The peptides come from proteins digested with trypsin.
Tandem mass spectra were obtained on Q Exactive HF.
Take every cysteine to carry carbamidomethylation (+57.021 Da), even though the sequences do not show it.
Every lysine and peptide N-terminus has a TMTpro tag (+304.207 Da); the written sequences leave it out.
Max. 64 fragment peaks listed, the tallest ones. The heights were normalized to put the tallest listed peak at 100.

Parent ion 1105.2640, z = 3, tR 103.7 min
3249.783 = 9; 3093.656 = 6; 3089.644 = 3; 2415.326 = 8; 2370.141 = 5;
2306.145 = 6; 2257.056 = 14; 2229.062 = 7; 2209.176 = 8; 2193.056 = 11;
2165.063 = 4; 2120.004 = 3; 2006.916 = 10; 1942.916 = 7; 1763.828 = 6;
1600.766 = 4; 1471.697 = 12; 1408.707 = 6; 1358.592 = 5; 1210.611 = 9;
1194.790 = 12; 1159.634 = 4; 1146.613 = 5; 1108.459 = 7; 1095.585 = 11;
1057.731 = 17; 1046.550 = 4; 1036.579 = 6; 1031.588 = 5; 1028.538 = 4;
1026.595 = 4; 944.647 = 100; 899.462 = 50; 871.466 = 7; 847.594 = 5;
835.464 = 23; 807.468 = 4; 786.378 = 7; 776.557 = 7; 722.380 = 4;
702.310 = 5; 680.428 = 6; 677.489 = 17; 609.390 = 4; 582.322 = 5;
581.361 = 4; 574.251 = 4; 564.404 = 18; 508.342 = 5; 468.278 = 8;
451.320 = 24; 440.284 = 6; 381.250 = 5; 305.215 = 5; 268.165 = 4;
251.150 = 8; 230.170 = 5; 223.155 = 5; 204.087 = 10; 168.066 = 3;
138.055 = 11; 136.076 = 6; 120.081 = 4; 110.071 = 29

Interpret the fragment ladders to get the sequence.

Precursor (3+) at m/z 1105.2640: neutral mass 3312.770 Da.

Take water plus a proton (19.018) as the start and read the y series from the C-terminus:
y1 451.320: +432.302 = K(+304.21)
y2 564.404: +113.084 = L/I
y3 677.489: +113.085 = L/I
y4 776.557: +99.068 = V
y5 847.594: +71.037 = A
y6 944.647: +97.053 = P
y7 1057.731: +113.084 = L/I
y8 1194.790: +137.059 = H
y ion 2415.326: +1220.536 = residues left unassigned
Gap between the last y ion and the whole peptide (MH+): 898.45 = residues left unassigned

The b-ion series, read from the N-terminus, with a start of 1.007 (one proton):
b1 468.278: +467.271 = Y with the terminal +304.21
b2 582.322: +114.044 = N
b4 786.378: +204.056 = a gap, perhaps G + M(+15.99)
b5 899.462: +113.084 = L/I
b7 1095.585: +196.123 = a gap, perhaps P + V
b8 1210.611: +115.026 = D
b ion 1600.766: +390.155 = residues left unassigned
b ion 1763.828: +163.062 = Y
b ion 2006.916: +243.088 = a gap, perhaps D + Q, or E + N, or G + W
b ion 2120.004: +113.088 = L/I
b ion 2257.056: +137.052 = H
b ion 2370.141: +113.085 = L/I

Combined: YN[204.056 Da]L[196.123 Da]D[390.155 Da]Y[243.088 Da]LHLPAVLLK. These steps give only the mass of each gap. Read L as L or I.

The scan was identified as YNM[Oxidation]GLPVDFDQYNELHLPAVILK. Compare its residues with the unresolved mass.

204.056: M[Oxidation]G, 204.057 by calculation
196.123: PV, 196.121 by calculation
390.155: FDQ, 390.154 by calculation
243.088: NE, 243.086 by calculation
The whole peptide comes to 3312.771 Da, against 3312.770 measured.

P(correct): 0.99
Peaks accounted for: 110.071 H immonium | 120.081 F immonium | 136.076 Y immonium | 223.155 internal LH-CO | 251.150 internal LH | 268.165 internal GLP | 305.215 tag ion | 381.250 internal LPAV | 440.284 a(1)+ | 451.320 y(1)+ | 468.278 b(1)+ | 564.404 y(2)+ | 574.251 internal PVDFD | 582.322 b(2)+ | 677.489 y(3)+ | 702.310 internal PVDFDQ | 722.380 b(4)-CH4SO+ | 776.557 y(4)+ | 786.378 b(4)+ | 835.464 b(5)-CH4SO+ | 847.594 y(5)+ | 871.466 a(5)+ | 899.462 b(5)+ | 944.647 y(6)+ | 1031.588 b(7)-CH4SO+ | 1057.731 y(7)+ | 1095.585 b(7)+ | 1146.613 b(8)-CH4SO+ | 1159.634 y(17)++ | 1194.790 y(8)+ | 1210.611 b(8)+ | 1408.707 b(10)-CH4SO+ | 1600.766 b(11)+ | 1763.828 b(12)+ | 1942.916 b(14)-CH4SO+ | 2006.916 b(14)+ | 2120.004 b(15)+ | 2193.056 b(16)-CH4SO+ | 2229.062 a(16)+ | 2257.056 b(16)+ | 2306.145 b(17)-CH4SO+ | 2370.141 b(17)+ | 2415.326 y(18)+